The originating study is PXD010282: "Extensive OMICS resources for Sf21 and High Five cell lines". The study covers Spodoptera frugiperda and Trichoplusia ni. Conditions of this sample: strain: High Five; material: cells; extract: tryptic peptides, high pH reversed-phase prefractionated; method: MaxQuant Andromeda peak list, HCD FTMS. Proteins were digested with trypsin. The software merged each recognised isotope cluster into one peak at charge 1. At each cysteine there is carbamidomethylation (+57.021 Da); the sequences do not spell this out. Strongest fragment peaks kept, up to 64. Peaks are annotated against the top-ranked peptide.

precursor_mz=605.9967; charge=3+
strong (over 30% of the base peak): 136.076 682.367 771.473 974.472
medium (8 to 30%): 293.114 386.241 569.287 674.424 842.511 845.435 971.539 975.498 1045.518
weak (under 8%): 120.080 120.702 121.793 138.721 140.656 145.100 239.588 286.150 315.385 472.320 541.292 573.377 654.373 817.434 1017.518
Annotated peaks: 472.320 (y4) | 573.377 (y5 +T) | 674.424 (y6 +T) | 771.473 (y7 +P) | 386.241 (y7²⁺) | 842.511 (y8 +A) | 971.539 (y9 +E) | 286.150 (b2 +RE) | 569.287 (b4 +PW) | 682.367 (b5 +L) | 845.435 (b6 +Y) | 974.472 (b7 +E) | 1045.518 (b8 +A) | 541.292 (a4) | 654.373 (a5) | 817.434 (a6) | 1017.518 (a8) | 293.114 (int(YE)) | 136.076 (imm Y)
Best candidate: REPWLYEAPTTALLR, probability 99%
Mods: none; Calculated monoisotopic mass: 1814.9679 Da; Precursor error: +0.2 ppm; Bond coverage: 9 of 14